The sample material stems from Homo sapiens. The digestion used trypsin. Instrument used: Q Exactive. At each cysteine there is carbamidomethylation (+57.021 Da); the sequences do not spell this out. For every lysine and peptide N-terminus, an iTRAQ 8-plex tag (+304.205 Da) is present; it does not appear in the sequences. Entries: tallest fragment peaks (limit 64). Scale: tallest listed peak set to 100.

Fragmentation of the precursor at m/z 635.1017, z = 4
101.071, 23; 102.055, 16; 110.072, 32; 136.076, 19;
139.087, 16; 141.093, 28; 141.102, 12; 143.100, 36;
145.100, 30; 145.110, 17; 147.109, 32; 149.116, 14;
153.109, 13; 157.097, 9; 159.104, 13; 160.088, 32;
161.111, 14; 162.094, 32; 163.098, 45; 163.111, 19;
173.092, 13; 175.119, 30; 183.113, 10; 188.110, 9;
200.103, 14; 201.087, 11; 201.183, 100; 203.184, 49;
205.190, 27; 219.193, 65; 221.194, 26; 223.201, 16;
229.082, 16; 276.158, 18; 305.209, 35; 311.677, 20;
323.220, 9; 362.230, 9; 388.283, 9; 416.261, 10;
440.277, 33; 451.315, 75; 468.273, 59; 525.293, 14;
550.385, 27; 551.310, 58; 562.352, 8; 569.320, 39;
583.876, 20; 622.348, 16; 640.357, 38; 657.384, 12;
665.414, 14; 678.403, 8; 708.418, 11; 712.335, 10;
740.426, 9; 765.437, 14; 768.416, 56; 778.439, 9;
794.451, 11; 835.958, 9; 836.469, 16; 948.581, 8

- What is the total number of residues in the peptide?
  Length: 14 residues.

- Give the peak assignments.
  101.071 (imm. Q), 102.055 (imm. E), 136.076 (imm. Y), 305.209 (intact tag), 440.277 (a1), 451.315 (y1), 468.273 (b1), 550.385 (y2), 551.310 (b2-H2O), 569.320 (b2), 622.348 (b3-H2O), 640.357 (b3), 665.414 (y3), 678.403 (y6(2+)), 740.426 (a4), 768.416 (b4), 778.439 (y8(2+)), 794.451 (y4), 835.958 (y9(2+))

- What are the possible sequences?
  YTAQVDAEEKEDVK
Assignment confidence: secure, 99%

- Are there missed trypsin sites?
  1, C-terminal to K10.

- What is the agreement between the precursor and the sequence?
  The calculated m/z equals 635.1020; accordingly, the error equals -0.5 ppm.

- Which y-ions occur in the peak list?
  y1, y2, y3, y4, y6, y8 and y9.